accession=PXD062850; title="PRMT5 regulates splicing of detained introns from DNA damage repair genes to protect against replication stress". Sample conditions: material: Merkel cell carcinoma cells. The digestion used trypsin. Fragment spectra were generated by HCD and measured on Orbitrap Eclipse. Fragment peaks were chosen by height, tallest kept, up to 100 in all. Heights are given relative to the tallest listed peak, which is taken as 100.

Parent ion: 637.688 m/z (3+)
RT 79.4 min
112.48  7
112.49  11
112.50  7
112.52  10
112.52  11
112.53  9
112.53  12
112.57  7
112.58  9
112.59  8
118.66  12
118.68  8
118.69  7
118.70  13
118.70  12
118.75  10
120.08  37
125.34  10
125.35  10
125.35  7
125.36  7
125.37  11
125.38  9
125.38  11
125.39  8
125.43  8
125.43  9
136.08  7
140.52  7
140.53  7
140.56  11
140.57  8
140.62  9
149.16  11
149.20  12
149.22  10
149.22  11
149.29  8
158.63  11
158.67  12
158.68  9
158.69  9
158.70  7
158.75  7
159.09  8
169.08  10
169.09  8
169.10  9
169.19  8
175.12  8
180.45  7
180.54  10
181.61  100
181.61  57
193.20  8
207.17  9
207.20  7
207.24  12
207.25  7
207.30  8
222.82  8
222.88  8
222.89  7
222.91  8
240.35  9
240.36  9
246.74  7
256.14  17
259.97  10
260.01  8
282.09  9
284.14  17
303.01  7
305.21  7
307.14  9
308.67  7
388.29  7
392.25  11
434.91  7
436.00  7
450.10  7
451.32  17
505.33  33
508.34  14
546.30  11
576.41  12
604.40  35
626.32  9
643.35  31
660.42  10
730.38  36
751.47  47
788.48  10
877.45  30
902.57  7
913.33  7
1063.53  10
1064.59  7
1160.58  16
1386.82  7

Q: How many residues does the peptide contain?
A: A total of 15 residues.

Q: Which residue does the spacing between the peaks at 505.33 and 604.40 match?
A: With a residue mass of 99.07, valine (V) matches the gap of 99.07.

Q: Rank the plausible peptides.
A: (+304.21)-SLVFPWFSPGGSGLR (99%)

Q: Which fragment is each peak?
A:
* 120.08 = F immonium
* 159.09 = W immonium
* 175.12 = y1
* 305.21 = intact tag
* 392.25 = b1
* 505.33 = b2
* 546.30 = y6
* 576.41 = a3
* 604.40 = b3
* 626.32 = y7-NH3
* 643.35 = y7
* 730.38 = y8
* 751.47 = b4
* 877.45 = y9
* 1063.53 = y10
* 1160.58 = y11

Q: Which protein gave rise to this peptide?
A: Twinkle mtDNA helicase (TWNK, Q96RR1), residues 203 to 217.

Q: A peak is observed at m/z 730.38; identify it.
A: m/z 730.38 is y8: the last 8 residues (SPGGSGLR), charge 1+.